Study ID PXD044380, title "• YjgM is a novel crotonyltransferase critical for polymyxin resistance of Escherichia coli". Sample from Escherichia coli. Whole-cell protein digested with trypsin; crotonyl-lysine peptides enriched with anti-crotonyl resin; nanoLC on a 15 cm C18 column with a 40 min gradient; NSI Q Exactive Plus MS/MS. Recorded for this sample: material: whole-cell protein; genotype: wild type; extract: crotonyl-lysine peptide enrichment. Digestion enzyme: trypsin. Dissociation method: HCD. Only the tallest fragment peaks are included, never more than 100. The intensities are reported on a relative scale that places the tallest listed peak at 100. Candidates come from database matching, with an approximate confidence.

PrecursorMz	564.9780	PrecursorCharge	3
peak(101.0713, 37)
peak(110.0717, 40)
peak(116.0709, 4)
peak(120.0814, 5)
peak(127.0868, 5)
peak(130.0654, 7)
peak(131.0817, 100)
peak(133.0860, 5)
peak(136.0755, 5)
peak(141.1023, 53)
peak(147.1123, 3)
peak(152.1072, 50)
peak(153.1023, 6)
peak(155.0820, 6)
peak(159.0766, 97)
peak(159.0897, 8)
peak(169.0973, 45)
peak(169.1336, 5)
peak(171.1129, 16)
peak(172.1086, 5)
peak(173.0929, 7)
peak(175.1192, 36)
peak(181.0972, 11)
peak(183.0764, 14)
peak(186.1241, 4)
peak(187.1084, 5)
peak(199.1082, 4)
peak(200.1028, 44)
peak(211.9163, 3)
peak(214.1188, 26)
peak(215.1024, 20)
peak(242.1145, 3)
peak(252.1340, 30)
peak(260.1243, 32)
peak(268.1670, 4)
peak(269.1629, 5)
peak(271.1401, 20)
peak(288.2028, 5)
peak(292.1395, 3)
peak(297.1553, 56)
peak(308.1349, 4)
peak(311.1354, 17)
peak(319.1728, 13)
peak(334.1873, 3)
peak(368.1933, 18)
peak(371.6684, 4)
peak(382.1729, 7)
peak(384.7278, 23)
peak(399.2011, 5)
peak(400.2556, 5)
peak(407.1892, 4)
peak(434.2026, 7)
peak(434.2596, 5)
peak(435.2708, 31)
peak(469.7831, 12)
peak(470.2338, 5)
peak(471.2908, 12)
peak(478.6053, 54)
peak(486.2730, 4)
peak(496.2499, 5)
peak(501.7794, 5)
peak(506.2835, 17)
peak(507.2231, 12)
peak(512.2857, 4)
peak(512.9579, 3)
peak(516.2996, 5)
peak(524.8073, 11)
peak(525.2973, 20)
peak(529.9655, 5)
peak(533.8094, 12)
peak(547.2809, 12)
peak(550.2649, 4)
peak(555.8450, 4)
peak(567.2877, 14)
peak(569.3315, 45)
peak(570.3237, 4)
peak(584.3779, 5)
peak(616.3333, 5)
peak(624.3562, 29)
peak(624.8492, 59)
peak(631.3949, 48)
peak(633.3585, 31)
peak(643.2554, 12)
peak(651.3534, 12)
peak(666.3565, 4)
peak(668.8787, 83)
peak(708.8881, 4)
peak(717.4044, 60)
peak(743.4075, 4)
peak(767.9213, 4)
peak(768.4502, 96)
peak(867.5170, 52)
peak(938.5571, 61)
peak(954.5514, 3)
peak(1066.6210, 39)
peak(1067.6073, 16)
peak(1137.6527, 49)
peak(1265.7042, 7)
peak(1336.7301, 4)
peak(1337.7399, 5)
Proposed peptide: SATPAQAQAVHK[+68.0262]FIR
How sure: 0.99
Calculated monoisotopic mass: 1691.9107 Da | Precursor error: +0.8 ppm | Share of listed intensity explained: 76% | Bonds covered: 13 of 14 | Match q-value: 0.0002 | Protein match: Triosephosphate isomerase (tpiA, P0A860) | Taxon: Escherichia coli | Measured neutral mass: 1691.912 Da
Marked peaks: 175.1192 [y1]; 288.2028 [y2]; 435.2708 [y3]; 631.3949 [y4]; 768.4502 [y5]; 384.7278 [y5 2+]; 867.5170 [y6]; 434.2596 [y6 2+]; 938.5571 [y7]; 469.7831 [y7 2+]; 1066.6210 [y8]; 533.8094 [y8 2+]; 1137.6527 [y9]; 569.3315 [y9 2+]; 1265.7042 [y10]; 633.3585 [y10 2+]; 1336.7301 [y11]; 668.8787 [y11 2+]; 717.4044 [y12 2+]; 478.6053 [y12 3+]; 767.9213 [y13 2+]; 512.2857 [y13 3+]; 159.0766 [b2]; 260.1243 [b3]; 525.2973 [y8-NH3 2+]; 624.8492 [y10-NH3 2+]; 708.8881 [y12-NH3 2+]; 242.1145 [b3-H2O]; 131.0817 [a2]; 141.1023 [internal PA-CO]; 155.0820 [internal AT-H2O]; 169.0973 [internal PA]; 171.1129 [internal AV]; 172.1086 [internal AQ-CO]; 173.0929 [internal AT]; 181.0972 [internal TP-H2O]; 199.1082 [internal TP]; 200.1028 [internal AQ]; 271.1401 [internal AQA]; 297.1553 [internal PAQ]; 334.1873 [internal HK[+68.0262]]; 368.1933 [internal PAQA]; 399.2011 [internal AQAQ]; 496.2499 [internal PAQAQ]; 567.2877 [internal PAQAQA]; 101.0713 [immonium Q]; 110.0717 [immonium H]; 120.0814 [immonium F]; 1337.7399 [y11 isotope]